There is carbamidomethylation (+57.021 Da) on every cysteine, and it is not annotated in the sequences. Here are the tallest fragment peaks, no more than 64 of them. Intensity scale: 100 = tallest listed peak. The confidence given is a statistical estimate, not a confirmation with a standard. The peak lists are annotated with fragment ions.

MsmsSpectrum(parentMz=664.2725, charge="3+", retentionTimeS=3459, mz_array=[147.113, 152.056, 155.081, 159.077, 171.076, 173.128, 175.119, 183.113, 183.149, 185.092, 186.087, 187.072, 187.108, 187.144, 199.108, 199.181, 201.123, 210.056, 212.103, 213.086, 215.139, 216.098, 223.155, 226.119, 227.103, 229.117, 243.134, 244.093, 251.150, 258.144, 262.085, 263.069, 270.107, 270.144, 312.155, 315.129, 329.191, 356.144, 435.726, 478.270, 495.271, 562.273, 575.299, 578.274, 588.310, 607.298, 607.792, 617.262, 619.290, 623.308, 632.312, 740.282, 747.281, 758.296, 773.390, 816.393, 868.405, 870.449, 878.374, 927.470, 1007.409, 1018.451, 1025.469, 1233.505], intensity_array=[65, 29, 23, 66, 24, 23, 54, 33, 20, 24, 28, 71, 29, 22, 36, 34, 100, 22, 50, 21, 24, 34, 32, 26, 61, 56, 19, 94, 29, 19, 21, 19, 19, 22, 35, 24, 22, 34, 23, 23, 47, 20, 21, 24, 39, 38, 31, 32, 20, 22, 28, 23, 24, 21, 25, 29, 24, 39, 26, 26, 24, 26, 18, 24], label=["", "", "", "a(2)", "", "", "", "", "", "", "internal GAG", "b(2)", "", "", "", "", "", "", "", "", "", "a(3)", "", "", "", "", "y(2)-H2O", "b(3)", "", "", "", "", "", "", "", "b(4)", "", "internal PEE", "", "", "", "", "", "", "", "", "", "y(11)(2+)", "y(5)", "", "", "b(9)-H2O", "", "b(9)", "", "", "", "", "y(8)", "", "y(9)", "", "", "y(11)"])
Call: DAGAGGEEAPEEGSDDKDEL
Confidence: 0.90
Lower-ranked matches: none
Chemical formula: C78H119N21O40 | Mass error: +1.7 ppm | Intensity explained: 26% | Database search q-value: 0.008 | From protein: Heat shock 70 kDa protein C (hsp-3, P27420) | Protein positions: 642-661 | Residues whose order the peaks leave open: D1-A2, G5-A9, P10-E11, G13-D15, D16-L20

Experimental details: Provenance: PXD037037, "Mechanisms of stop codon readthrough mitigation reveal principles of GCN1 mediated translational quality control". Species listed for the study: Caenorhabditis elegans and Homo sapiens. The digesting enzyme was trypsin. The mass spectrometer used was Q Exactive HF, with HCD as the fragmentation method.